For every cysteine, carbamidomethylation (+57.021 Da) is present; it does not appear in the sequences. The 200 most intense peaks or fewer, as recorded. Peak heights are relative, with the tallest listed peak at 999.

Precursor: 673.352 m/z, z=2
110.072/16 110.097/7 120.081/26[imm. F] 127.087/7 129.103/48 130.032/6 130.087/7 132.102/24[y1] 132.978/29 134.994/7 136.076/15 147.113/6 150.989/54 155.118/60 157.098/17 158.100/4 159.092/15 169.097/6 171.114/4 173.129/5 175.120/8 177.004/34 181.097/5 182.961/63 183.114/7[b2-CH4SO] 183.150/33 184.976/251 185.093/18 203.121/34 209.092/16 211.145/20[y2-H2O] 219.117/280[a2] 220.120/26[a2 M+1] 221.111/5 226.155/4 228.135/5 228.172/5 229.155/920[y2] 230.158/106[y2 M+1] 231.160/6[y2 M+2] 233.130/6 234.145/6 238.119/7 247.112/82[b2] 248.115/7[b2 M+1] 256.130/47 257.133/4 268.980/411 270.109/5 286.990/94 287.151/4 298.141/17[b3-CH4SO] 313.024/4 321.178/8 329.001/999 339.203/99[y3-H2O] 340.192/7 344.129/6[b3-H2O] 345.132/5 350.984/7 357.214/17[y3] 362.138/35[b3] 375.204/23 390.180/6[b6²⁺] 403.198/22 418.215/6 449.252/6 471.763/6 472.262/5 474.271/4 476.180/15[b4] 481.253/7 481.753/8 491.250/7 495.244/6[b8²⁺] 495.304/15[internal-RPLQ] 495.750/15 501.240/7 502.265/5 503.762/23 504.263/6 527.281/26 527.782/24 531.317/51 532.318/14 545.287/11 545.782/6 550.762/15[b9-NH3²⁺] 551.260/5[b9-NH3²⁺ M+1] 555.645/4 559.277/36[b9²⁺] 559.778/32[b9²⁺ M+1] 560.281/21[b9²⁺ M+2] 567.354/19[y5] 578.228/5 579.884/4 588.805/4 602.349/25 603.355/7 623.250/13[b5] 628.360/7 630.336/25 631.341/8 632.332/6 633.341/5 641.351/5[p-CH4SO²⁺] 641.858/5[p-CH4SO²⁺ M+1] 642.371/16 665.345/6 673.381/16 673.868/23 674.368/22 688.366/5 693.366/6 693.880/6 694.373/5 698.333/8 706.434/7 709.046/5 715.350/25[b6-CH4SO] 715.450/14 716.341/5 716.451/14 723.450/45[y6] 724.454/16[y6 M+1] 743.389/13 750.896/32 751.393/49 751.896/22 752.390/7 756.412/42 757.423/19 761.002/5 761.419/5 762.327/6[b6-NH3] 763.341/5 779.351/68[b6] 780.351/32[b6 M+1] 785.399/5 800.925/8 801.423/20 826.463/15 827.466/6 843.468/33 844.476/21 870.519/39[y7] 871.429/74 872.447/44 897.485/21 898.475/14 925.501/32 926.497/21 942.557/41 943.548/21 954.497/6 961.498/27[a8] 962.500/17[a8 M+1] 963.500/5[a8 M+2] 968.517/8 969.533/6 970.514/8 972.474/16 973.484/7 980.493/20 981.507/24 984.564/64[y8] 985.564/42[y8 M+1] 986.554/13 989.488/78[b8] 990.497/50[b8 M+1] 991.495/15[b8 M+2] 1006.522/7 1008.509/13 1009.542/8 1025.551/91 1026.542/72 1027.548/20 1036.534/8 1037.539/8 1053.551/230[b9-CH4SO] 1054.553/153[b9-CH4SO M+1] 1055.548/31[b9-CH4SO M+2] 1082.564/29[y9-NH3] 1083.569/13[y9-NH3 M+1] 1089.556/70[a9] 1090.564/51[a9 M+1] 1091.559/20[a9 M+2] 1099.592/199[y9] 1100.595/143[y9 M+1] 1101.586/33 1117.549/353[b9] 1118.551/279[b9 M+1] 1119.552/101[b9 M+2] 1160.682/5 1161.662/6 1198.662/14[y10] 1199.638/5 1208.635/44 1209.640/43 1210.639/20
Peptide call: M[+15.9949]VDNFRPLQPL, almost certain, 99%
Mods: oxidation on M1
Calculated mass: 1344.6860 Da
Bonds covered: 9 of 10
From protein: Carbonic anhydrase 5B, mitochondrial (CA5B, Q9Y2D0)
Residues: 277-287
Species: Homo sapiens
Precursor neutral mass: 1344.689 Da
Order taken from the database: P7-L8

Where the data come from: The sample originates from Homo sapiens. Fragment ions were generated by HCD.